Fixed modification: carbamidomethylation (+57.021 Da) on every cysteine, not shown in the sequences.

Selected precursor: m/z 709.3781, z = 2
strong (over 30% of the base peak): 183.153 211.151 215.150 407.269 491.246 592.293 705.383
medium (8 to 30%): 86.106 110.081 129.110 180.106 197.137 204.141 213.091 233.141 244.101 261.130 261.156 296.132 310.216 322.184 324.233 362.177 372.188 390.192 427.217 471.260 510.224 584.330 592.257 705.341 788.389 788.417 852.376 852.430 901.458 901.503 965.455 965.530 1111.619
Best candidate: EIPIIM[Oxidation]ITTEGGK
Est. probability: 0.99
Modified residues: oxidation on M6 | Elemental formula: C62H108N14O21S | Monoisotopic mass: 1416.7534 Da | Explained intensity: 35% | Protein match: Chemotaxis protein CheY1 (cheY1, P71403) | Protein positions: 76-88 | Organism: Helicobacter pylori | Precursor neutral mass: 1416.742 Da
Fragment matches: 204.14 = y2, 261.16 = y3, 322.18 = b3-H2O, 324.23 = int(IPI), 362.18 = int(M[Oxidation]IT), 372.19 = y4-H2O, 390.19 = y4, 471.26 = int(PIIM[Oxidation]), 491.25 = y5, 592.29 = y6, 705.38 = y7, 788.42 = y8-CH4SO, 852.43 = y8, 901.50 = y9-CH4SO, 965.53 = y9

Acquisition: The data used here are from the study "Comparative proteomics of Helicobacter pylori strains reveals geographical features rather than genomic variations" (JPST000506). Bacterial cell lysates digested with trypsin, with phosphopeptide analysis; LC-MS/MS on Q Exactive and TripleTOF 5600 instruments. Sample details: organism: Helicobacter pylori. The peptides come from proteins digested with trypsin.